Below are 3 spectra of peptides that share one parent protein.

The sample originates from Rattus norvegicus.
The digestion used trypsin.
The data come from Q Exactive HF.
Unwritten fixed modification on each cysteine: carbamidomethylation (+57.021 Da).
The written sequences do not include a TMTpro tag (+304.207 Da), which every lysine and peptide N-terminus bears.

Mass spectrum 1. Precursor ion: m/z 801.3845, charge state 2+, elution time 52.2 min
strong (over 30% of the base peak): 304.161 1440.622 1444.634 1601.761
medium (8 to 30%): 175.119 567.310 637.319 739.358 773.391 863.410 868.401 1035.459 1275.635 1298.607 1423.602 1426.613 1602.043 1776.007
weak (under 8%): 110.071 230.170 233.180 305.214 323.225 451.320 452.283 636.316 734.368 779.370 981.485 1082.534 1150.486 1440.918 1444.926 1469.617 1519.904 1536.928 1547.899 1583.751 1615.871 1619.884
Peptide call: FDGDELTTDER
Chance of being right: 0.99
Alternative assignments: none close
Assignments:
m/z 1601.761: parent
m/z 304.161: y2
m/z 1035.459: y9
m/z 863.410: y7
m/z 175.119: y1
m/z 868.401: b5
m/z 1298.607: b9
m/z 739.358: b4
m/z 567.310: b2
m/z 734.368: y6
m/z 981.485: b6
m/z 305.214: whole tag
m/z 1150.486: y10
m/z 452.283: b1
m/z 1082.534: b7

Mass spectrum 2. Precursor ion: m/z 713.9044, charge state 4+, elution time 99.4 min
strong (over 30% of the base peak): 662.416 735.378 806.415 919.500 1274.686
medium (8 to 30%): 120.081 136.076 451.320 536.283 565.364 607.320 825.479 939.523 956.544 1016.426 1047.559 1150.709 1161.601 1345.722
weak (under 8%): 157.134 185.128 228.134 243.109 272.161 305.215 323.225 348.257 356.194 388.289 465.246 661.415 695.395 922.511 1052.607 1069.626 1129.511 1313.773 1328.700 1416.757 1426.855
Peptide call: CAAQALQNIAAISLAINYPNK
Chance of being right: 0.99
Alternative assignments: none close
Assignments:
m/z 662.416: y3
m/z 806.415: b5
m/z 1274.686: b9
m/z 735.378: b4
m/z 919.500: b6
m/z 607.320: b3
m/z 1161.601: b8
m/z 451.320: y1
m/z 136.076: Y immonium
m/z 825.479: y4
m/z 565.364: y2
m/z 1345.722: b10
m/z 536.283: b2
m/z 1047.559: b7
m/z 939.523: y5
m/z 1416.757: b11
m/z 305.215: whole tag
m/z 228.134: int NI
m/z 1052.607: y6
m/z 1328.700: b10-NH3
m/z 243.109: int QN
m/z 356.194: int LQN
m/z 157.134: int AL-CO
m/z 465.246: b1
m/z 272.161: int AIS
m/z 185.128: int AL

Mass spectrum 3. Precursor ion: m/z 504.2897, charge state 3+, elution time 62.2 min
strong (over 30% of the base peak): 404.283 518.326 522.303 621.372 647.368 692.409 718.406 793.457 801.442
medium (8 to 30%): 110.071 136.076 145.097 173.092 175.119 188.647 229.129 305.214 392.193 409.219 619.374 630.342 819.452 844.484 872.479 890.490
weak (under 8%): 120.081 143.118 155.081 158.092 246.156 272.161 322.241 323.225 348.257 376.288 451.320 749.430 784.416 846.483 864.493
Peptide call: VNEATAVLYAR
Chance of being right: 0.99
Alternative assignments: none close
Assignments:
m/z 647.368: b3
m/z 522.303: y4
m/z 518.326: b2
m/z 621.372: y5
m/z 793.457: y7
m/z 692.409: y6
m/z 801.442: b5-H2O
m/z 404.283: b1
m/z 718.406: b4
m/z 409.219: y3
m/z 175.119: y1
m/z 819.452: b5
m/z 619.374: a3
m/z 305.214: whole tag
m/z 630.342: b3-NH3
m/z 136.076: Y immonium
m/z 890.490: b6
m/z 392.193: y3-NH3
m/z 872.479: b6-H2O
m/z 173.092: int AT
m/z 229.129: y2-NH3
m/z 145.097: int AT-CO
m/z 864.493: y8
m/z 376.288: a1
m/z 846.483: y8-H2O
m/z 246.156: y2
m/z 155.081: int AT-H2O
m/z 272.161: int TAV
m/z 158.092: y1-NH3

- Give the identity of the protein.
  Zinc finger ZZ-type and EF-hand domain containing 1 (Zzef1, D3ZG78).